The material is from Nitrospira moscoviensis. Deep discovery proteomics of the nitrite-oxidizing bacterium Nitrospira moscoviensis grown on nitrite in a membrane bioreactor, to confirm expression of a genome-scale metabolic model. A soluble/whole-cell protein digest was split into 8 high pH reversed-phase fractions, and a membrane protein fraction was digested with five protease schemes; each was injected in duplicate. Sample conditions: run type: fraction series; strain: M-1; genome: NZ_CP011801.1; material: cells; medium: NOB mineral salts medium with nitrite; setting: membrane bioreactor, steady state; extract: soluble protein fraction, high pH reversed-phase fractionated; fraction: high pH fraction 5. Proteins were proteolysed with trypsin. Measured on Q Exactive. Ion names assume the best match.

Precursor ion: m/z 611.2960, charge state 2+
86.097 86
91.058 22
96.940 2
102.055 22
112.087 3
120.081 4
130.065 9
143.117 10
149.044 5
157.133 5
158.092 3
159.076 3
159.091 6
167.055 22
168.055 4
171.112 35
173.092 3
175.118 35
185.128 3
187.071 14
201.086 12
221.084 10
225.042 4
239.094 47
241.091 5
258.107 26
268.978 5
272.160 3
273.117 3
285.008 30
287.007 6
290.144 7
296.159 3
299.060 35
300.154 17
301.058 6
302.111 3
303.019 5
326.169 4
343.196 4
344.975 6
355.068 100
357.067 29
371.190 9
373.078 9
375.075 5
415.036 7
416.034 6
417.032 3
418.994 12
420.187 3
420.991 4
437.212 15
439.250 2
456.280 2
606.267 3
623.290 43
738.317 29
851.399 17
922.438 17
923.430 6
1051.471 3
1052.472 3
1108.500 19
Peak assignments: 86.097 is immonium L/I | 623.290 is y4 | 175.118 is y1 | 171.112 is b2 | 738.317 is y5 | 258.107 is internal GEA | 102.055 is immonium E | 1108.500 is y9 | 922.438 is y7 | 851.399 is y6 | 300.154 is b3 | 437.212 is y3 | 187.071 is internal GE | 201.086 is internal EA | 143.117 is a2 | 371.190 is b4 | 290.144 is y2 | 159.091 is immonium W | 157.133 is internal AL-CO | 343.196 is a4 | 120.081 is immonium F | 606.267 is y4-NH3 | 159.076 is internal GE-CO | 302.111 is internal DW | 158.092 is y1-NH3 | 272.160 is a3 | 420.187 is y3-NH3 | 173.092 is internal EA-CO | 1052.472 is y8 isotope | 185.128 is internal AL | 1051.471 is y8 | 112.087 is immonium R-NH3 | 273.117 is y2-NH3
Top candidate: LGEALDWFDR - confident, 99%
Monoisotopic mass: 1220.5826 Da
Explained intensity: 53%
Backbone bonds with an ion: 9 of 9
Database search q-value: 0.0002
Organism: Nitrospira moscoviensis
Residues whose order the peaks leave open: none